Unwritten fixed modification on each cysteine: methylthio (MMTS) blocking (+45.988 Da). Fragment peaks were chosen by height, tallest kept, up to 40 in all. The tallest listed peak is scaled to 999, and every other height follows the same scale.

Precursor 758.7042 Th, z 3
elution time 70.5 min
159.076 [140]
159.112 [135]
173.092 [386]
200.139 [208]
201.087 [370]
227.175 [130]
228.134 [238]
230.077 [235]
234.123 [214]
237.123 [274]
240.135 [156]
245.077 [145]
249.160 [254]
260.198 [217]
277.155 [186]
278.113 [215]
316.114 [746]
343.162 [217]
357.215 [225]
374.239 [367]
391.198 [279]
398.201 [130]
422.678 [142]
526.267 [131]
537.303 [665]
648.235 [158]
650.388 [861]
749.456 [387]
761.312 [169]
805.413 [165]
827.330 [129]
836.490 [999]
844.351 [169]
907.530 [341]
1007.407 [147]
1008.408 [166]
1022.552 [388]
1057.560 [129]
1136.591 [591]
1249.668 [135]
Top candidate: AEDMSNLTYLNDASVLYNLK (very strong, 99%)
PTMs: none
Elemental formula: C99H156N24O35S
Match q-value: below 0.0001
From protein: Myosin heavy chain, muscle-like isoform X2 (LOC103524328, A0A3Q0JLG5)
Species: Diaphorina citri
Measured neutral mass: 2273.091 Da
Annotated peaks: 260.198 is y2+ | 374.239 is y3+ | 537.303 is y4+ | 650.388 is y5+ | 749.456 is y6+ | 836.490 is y7+ | 907.530 is y8+ | 1022.552 is y9+ | 1136.591 is y10+ | 1249.668 is y11+ | 201.087 is b2+ | 316.114 is b3+ | 648.235 is b6+ | 761.312 is b7+ | 357.215 is y3-NH3+ | 844.351 is b8-H2O+ | 1007.407 is b9-H2O+ | 1008.408 is b9-NH3+ | 173.092 is a2+ | 159.076 is internal AS | 200.139 is internal NL-CO | 228.134 is internal NL | 230.077 is internal ND | 245.077 is internal ED | 249.160 is internal YL-CO | 277.155 is internal YL | 278.113 is internal YN | 343.162 is internal LND | 391.198 is internal YLN

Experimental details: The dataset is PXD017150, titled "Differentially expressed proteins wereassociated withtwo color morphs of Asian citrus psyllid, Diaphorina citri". Source organism: Diaphorina citri. Digestion: trypsin. Spectra were acquired on Q Exactive.